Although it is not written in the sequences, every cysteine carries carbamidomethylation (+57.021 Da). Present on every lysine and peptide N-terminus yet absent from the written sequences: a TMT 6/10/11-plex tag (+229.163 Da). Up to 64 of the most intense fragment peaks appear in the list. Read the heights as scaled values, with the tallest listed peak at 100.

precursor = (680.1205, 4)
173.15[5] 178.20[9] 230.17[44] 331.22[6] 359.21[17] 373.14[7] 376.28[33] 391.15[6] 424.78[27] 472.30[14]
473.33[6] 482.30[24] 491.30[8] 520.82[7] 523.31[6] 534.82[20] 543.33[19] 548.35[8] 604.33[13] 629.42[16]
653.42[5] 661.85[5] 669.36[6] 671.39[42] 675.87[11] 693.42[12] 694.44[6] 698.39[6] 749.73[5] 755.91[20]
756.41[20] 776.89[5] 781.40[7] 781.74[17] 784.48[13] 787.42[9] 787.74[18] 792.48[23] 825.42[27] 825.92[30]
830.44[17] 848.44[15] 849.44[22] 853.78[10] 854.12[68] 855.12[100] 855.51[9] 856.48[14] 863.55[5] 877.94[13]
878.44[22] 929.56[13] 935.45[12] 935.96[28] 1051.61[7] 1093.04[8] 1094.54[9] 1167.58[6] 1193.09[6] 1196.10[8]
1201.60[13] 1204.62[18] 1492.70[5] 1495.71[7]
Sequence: ELAQIAGRPTEDEDDKDK, 0.99
Elemental formula: C107[13C]12H196N27[15N]3O41; Explained intensity: 48%; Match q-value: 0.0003; Organism: Mus musculus
Peak assignments:
173.15[5][unknown] 178.20[9][unknown] 230.17[44][intact tag] 331.22[6][a1] 359.21[17][b1] 373.14[7][unknown] 376.28[33][y1] 391.15[6][unknown] 424.78[27][y3++] 472.30[14][b2]
473.33[6][unknown] 482.30[24][y4++] 491.30[8][y2] 520.82[7][unknown] 523.31[6][unknown] 534.82[20][b8++] 543.33[19][b3] 548.35[8][unknown] 604.33[13][y6++] 629.42[16][unknown]
653.42[5][unknown] 661.85[5][y7++] 669.36[6][unknown] 671.39[42][b4] 675.87[11][precursor-NH3++++] 693.42[12][unknown] 694.44[6][unknown] 698.39[6][b11++] 749.73[5][unknown] 755.91[20][b12++]
756.41[20][b12++ isotope] 776.89[5][y9++] 781.40[7][b17+++] 781.74[17][b17+++ isotope] 784.48[13][b5] 787.42[9][unknown] 787.74[18][unknown] 792.48[23][unknown] 825.42[27][y10++] 825.92[30][y10++ isotope]
830.44[17][unknown] 848.44[15][unknown] 849.44[22][unknown] 853.78[10][unknown] 854.12[68][unknown] 855.12[100][unknown] 855.51[9][b6] 856.48[14][unknown] 863.55[5][unknown] 877.94[13][b14++]
878.44[22][b14++ isotope] 929.56[13][unknown] 935.45[12][b15++] 935.96[28][unknown] 1051.61[7][b8-NH3] 1093.04[8][unknown] 1094.54[9][unknown] 1167.58[6][unknown] 1193.09[6][unknown] 1196.10[8][unknown]
1201.60[13][unknown] 1204.62[18][unknown] 1492.70[5][unknown] 1495.71[7][unknown]

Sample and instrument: Origin (species): Mus musculus. The digestion used trypsin. MS2 spectra: HCD, acquired on Orbitrap Fusion Lumos.